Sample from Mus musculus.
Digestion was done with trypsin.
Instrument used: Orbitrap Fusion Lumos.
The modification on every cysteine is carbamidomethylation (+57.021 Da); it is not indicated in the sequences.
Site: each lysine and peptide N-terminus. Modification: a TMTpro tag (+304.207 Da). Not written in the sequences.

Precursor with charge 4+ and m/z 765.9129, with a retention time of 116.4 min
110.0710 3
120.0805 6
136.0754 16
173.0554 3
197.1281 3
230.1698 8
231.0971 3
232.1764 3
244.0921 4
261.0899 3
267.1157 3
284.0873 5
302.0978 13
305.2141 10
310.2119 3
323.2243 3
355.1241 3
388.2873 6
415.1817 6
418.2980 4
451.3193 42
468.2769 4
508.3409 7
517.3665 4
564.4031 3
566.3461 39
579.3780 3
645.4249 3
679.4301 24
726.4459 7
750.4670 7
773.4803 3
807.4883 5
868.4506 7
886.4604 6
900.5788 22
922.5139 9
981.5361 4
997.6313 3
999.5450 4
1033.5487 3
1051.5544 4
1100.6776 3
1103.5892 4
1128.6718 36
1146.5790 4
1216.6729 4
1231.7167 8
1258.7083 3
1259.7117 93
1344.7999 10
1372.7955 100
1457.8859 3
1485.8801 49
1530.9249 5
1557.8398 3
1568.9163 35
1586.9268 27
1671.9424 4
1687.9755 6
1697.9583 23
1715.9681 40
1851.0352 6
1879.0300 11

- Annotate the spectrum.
    451.3193 y1
  566.3461 y2
  679.4301 y3
  750.4670 y4
  807.4883 y5
  922.5139 y6
  1051.5544 y7
  468.2769 b1
  900.5788 b2
  997.6313 b3
  1128.6718 b4
  1259.7117 b5
  1372.7955 b6
  1485.8801 b7
  1586.9268 b8
  1715.9681 b9
  1879.0300 b10
  1033.5487 y7-H2O
  1568.9163 b8-H2O
  1697.9583 b9-H2O
  1100.6776 a4
  1231.7167 a5
  1344.7999 a6
  1457.8859 a7
  1687.9755 a9
  1851.0352 a10
  173.0554 int. N(deam)G
  231.0971 int. TE
  244.0921 int. N(deam)GA
  261.0899 int. ME
  284.0873 int. EN(deam)G-H2O
  302.0978 int. EN(deam)G
  136.0754 immonium Y
  305.2141 tag ion

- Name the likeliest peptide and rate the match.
  YKPMMIITEYMEN(deam)GALDK
Confidence: 0.99